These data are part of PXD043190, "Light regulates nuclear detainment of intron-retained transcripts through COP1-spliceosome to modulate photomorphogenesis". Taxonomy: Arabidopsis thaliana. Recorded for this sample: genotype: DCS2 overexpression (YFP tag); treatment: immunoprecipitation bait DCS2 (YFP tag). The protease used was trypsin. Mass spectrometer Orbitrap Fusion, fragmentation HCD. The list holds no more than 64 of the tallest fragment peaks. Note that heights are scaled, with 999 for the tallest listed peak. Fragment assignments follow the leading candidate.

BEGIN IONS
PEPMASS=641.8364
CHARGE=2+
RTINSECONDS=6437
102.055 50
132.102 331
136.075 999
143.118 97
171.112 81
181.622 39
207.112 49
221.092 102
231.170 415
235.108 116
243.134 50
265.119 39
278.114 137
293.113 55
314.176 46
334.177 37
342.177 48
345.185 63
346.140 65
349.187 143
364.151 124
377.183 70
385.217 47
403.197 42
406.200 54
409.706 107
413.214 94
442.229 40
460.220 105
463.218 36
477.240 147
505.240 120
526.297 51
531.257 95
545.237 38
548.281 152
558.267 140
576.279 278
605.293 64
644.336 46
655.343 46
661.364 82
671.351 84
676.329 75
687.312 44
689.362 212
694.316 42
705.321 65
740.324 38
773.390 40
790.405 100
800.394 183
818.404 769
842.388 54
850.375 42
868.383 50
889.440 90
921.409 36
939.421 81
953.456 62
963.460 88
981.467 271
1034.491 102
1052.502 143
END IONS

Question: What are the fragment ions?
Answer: {"102.06": "immonium E", "132.10": "y1", "136.08": "immonium Y", "143.12": "internal-AV-CO", "171.11": "internal-AV", "207.11": "internal-YA-CO", "221.09": "b2", "231.17": "y2", "235.11": "internal-YA", "243.13": "internal-IE", "265.12": "internal-EY-CO", "278.11": "b3", "293.11": "internal-EY", "334.18": "internal-YAV", "346.14": "internal-EYA-H2O", "349.19": "a4", "364.15": "internal-EYA", "377.18": "b4", "406.20": "internal-IEY", "463.22": "internal-EYAV", "505.24": "b6", "548.28": "a7", "558.27": "b7-H2O", "576.28": "b7", "661.36": "a8", "671.35": "b8-H2O", "689.36": "b8", "790.41": "a9", "800.39": "b9-H2O", "818.40": "b9", "963.46": "b10-H2O", "981.47": "b10", "1034.49": "b11-H2O", "1052.50": "b11"}

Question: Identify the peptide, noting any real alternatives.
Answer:
1) YGGVGAAIEYAVL, 0.99